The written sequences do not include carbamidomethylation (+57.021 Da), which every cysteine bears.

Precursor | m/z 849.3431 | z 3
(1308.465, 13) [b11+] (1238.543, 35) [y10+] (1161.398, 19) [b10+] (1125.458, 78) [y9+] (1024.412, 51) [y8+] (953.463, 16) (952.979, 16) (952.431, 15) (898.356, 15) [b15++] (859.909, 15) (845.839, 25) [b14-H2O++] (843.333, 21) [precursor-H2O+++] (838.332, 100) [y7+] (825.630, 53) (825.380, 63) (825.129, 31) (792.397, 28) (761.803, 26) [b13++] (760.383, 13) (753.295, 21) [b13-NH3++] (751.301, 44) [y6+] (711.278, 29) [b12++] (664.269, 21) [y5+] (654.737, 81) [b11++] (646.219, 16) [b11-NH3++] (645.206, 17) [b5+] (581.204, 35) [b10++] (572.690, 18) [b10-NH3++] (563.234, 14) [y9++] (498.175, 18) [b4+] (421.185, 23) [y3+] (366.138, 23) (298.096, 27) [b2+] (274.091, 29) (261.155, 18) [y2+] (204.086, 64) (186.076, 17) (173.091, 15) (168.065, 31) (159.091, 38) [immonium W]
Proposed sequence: HCAEM[Oxidation]SSNNNFLTWSSNECNK - 99%
Chemical formula: C102H152N32O39S3
Matched intensity: 65%
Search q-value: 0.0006
Measured neutral mass: 2545.007 Da

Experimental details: Proteins were digested with trypsin. The fragments were produced by HCD.